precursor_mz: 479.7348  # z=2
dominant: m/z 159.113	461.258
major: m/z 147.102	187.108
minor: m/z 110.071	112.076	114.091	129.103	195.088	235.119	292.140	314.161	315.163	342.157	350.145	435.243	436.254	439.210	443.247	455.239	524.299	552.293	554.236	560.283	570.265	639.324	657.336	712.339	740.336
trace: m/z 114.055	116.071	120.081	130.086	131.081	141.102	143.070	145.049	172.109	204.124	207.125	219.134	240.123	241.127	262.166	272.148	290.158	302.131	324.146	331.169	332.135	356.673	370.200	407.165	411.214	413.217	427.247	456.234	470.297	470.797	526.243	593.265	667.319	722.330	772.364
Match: SVDPHGFIS 0.99
Molecular formula: C43H63N11O14; Calculated monoisotopic mass: 957.4556 Da; Precursor mass error: -0.6 ppm; Share of listed intensity explained: 45%; Bonds covered: 5 of 8; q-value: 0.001; Protein: Mitochondrial import inner membrane translocase subunit TIM50 (TIMM50, Q3ZCQ8); Protein positions: 207-215; Measured neutral mass: 957.455 Da
Ions assigned:
219.134: y2
560.283: y5
657.336: y6
772.364: y7
187.108: b2
593.265: b6
740.336: b7
639.324: y6-H2O
722.330: b7-H2O
159.113: a2
712.339: a7
292.140: internal PHG
342.157: internal HGF
350.145: internal DPH
407.165: internal DPHG
439.210: internal PHGF
455.239: internal HGFI
552.293: internal PHGFI
110.071: imm(H)
120.081: imm(F)

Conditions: Organism(s): Homo sapiens. The study asks how the H3K27M histone mutation shapes HLA class I peptide presentation in paediatric diffuse midline glioma. Patient-derived H3K27M-mutant cell lines and isogenic lines with the mutant allele knocked out were profiled by immunopeptidomics, basal and after IFN-gamma stimulation. This subset holds the untreated BT245 parental and knockout samples, each as two acetonitrile fraction pools. Enzyme field: none; sample not digested. The instrument in this experiment was Orbitrap Exploris 480; ions were fragmented by HCD.